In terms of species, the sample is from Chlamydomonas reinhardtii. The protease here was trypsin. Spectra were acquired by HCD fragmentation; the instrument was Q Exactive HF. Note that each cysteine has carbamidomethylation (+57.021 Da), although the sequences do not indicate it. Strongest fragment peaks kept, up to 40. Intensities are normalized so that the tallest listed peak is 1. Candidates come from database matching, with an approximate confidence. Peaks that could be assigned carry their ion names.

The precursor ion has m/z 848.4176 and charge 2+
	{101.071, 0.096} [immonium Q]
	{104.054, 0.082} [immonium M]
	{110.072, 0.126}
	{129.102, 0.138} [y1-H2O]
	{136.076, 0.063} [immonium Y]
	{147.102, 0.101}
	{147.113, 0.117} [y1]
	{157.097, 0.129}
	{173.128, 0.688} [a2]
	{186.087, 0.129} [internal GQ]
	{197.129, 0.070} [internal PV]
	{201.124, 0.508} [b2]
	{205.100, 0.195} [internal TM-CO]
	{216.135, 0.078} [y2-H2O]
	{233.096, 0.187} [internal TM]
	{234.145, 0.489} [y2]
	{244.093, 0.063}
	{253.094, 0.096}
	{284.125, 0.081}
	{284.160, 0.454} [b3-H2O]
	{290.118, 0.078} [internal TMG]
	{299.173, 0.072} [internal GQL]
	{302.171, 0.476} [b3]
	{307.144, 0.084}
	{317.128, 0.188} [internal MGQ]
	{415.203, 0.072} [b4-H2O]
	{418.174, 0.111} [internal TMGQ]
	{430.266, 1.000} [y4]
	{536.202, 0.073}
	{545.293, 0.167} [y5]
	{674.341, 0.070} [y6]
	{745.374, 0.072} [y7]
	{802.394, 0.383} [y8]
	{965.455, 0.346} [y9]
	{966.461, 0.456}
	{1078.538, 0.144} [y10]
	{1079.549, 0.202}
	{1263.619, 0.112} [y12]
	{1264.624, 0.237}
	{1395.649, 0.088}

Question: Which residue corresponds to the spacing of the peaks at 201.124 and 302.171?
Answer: The match is threonine (T): gap 101.047, residue mass 101.048.

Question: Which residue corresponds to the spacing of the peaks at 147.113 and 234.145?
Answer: The match is serine (S): gap 87.032, residue mass 87.032.

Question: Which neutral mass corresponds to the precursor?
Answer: The neutral mass is 1694.821 Da, from (m/z − 1.00728) × 2.

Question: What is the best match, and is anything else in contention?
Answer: SITMGQLYGAEDPVSK
Estimated confidence: 0.99
Could also be: none found